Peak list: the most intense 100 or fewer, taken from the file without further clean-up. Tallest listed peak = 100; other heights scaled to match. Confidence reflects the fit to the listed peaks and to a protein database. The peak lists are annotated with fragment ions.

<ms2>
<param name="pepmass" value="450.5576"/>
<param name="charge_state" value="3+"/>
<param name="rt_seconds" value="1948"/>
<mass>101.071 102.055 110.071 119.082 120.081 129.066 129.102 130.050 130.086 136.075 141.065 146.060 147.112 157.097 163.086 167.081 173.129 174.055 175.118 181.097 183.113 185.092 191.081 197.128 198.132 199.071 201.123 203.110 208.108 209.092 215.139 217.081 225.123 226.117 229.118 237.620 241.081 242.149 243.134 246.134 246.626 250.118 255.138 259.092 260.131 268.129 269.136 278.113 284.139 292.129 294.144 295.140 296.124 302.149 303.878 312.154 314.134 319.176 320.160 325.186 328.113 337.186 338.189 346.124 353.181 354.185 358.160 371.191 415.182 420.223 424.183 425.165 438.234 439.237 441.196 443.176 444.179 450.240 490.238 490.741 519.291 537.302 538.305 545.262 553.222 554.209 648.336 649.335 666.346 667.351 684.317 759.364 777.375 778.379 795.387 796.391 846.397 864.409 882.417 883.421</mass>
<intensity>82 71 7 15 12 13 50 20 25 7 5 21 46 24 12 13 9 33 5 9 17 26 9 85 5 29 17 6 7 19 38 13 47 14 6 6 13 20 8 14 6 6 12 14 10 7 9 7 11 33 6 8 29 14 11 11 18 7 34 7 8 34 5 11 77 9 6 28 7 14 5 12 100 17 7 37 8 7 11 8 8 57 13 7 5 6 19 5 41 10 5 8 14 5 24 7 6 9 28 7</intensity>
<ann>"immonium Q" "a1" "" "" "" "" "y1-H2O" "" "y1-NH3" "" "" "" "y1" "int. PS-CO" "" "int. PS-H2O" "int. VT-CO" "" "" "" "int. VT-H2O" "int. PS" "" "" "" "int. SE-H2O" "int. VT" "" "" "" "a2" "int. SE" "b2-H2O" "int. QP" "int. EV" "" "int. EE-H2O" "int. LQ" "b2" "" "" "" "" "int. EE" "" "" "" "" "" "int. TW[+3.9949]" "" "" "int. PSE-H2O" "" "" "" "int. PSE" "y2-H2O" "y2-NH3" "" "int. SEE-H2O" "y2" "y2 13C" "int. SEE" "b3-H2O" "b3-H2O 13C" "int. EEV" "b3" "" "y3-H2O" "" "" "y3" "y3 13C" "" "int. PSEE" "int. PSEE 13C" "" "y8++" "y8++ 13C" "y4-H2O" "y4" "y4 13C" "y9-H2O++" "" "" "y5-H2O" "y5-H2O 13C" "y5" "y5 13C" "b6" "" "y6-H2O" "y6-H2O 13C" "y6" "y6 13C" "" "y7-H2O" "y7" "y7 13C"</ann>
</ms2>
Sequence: ELQPSEEVTW[+3.9949]K [0.90]
Chemical formula: C59H92N14O22; Calculated mass: 1348.6511 Da; Intensity explained: 73%; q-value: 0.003; Protein match: NADH dehydrogenase [ubiquinone] 1 beta subcomplex subunit 1 (NDUFB1, O75438); Organism: Homo sapiens; Residues the ladder does not order: E1-L2

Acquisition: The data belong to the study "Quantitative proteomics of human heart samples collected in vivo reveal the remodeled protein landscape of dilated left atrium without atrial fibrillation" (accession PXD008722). Sample source (organism): Homo sapiens. Recorded for this sample: material: right atrium biopsy; clinical group: mitral valve regurgitation; fraction: 4. Protein cleavage by trypsin. Fragmentation by HCD; spectra measured on Q Exactive.